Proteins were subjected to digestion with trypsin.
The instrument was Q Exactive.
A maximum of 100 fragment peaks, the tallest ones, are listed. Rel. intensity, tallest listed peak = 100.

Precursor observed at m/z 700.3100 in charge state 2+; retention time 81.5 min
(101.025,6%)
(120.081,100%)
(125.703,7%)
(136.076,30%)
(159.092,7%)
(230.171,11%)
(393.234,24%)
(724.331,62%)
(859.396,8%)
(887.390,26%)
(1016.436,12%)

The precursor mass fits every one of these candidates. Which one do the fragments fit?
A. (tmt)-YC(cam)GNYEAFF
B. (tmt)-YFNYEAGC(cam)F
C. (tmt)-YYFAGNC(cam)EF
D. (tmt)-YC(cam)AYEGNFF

A, that is, (tmt)-YC(cam)GNYEAFF. In terms of matched b and y ions, the counts are 4 for A, 1 for B, 1 for C and 1 for D.

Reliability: near certain
Peaks accounted for: 393.234 (b1 +(tmt)-Y); 724.331 (b4 +C(cam)GN); 887.390 (b5 +Y); 1016.436 (b6 +E); 859.396 (a5); 120.081 (imm F); 136.076 (imm Y); 230.171 (tag ion)